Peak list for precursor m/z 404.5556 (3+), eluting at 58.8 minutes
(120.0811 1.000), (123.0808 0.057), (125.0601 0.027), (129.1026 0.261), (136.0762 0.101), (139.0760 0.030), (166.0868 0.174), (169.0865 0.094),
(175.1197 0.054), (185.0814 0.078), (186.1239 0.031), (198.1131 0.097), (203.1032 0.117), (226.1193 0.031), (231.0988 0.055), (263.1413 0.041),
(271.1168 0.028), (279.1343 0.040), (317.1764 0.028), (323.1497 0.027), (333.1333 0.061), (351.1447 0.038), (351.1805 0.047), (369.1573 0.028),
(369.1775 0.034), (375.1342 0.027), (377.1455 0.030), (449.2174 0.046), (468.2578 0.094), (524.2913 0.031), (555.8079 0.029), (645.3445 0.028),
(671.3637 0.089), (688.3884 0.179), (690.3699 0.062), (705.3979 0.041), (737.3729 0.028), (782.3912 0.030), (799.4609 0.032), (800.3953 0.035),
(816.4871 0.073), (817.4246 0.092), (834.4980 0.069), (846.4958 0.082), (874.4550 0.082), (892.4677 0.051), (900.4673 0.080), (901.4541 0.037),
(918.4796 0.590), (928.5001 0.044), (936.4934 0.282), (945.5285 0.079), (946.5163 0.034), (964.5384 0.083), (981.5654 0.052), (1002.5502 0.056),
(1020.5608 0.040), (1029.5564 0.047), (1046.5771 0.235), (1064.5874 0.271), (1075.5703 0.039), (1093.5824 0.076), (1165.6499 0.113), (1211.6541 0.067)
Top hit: TEFRRIDKF - near certain, 99%
PTMs: none
Precursor error: -0.7 ppm
Share of listed intensity explained: 47%
Residues whose order the peaks leave open: I6-D7
Peak identities:
y1: 166.0868
y6: 834.4980
y7: 981.5654
y8^2: 555.8079
b2: 231.0988
b5: 690.3699
b7: 918.4796
b8: 1046.5771
y6-18: 816.4871
y7-17: 964.5384
y8-17: 1093.5824
b7-18: 900.4673
b7-17: 901.4541
b8-17: 1029.5564
a2: 203.1032
precursor: 1211.6541
imm. F: 120.0811

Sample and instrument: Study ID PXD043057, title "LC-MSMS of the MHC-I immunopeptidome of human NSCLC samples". Sample from Homo sapiens. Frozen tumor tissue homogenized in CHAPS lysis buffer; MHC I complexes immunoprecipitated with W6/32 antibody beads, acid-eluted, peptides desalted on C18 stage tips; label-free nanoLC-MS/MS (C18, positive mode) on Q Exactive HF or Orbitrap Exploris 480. Sample conditions: material: lung tumor tissue; clinical group: non-small cell lung carcinoma; extract: MHC class I immunoprecipitation (W6/32), eluted peptides. Enzyme field: none; sample not digested.